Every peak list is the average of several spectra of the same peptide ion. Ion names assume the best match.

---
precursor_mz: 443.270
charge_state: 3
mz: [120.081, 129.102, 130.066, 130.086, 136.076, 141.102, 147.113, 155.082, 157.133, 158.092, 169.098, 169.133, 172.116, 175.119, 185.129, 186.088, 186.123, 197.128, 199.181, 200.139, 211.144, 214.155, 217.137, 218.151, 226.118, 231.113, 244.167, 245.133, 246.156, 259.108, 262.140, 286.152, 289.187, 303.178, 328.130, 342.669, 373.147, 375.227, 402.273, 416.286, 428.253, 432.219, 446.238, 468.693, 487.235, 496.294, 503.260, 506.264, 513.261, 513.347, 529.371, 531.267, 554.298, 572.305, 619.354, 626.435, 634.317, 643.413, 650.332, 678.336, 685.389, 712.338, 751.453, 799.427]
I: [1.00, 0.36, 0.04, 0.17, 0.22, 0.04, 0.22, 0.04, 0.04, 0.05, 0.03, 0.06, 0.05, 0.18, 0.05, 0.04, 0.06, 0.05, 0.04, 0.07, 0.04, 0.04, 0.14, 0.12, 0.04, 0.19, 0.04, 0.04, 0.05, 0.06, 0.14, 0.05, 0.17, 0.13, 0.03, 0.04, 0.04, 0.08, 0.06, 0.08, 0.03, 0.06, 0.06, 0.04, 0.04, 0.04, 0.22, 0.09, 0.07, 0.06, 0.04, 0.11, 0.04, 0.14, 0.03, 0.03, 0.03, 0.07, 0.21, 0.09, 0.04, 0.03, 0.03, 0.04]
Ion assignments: 129.102 y(1)-H2O, 130.086 y(1)-NH3, 147.113 y(1), 200.139 y(2)-H2O, 218.151 y(2), 289.187 y(3), 416.286 y(4), 428.253 b(4), 529.371 y(5), 554.298 b(6)-H2O, 572.305 b(6), 643.413 y(6), 685.389 b(7), 799.427 b(8)
Best hit: KLADSGLNII[+14.0157]AAK
Chance of being right: 0.99
Other contenders: none in contention
Modified residues: methylation on I10
Formula: C59H106N16O18
Explained intensity: 26%
Bonds covered: 8 of 12
Source protein: Succinate--CoA ligase [ADP-forming] subunit beta (sucC, P0A836)
Position in protein: 360-372
Organism: Escherichia coli
Residues the ladder does not order: K1-D4, S5-G6

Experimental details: Taxon: Escherichia coli. Dissociation method: HCD.